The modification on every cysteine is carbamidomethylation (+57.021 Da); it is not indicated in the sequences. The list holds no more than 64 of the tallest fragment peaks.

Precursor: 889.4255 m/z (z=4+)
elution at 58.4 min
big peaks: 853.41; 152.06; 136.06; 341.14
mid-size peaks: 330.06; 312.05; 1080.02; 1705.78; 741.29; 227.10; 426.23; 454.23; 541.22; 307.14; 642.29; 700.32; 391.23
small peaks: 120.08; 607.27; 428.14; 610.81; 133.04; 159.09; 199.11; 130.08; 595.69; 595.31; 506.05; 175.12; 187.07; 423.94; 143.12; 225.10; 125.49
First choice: [Carbamyl]-SHCIAEVEKDAIPENLPPLTADFAEDKDVCK (long shot)
Precursor neutral mass: 3553.673 Da
Fragment assignments: 307.14 -> y2; 1705.78 -> y15; 853.41 -> y15^2; 1080.02 -> y19^2; 428.14 -> b3; 541.22 -> b4; 741.29 -> b6; 642.29 -> b11^2; 130.08 -> y1-NH3; 341.14 -> internal PEN; 454.23 -> internal IPEN; 120.08 -> immonium F; 133.04 -> immonium C(cam)

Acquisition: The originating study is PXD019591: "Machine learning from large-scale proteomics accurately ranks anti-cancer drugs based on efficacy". The sample derives from Homo sapiens. Experimental condition: material: cancer cell line. Proteolytic enzyme: trypsin. The data come from Q Exactive Plus.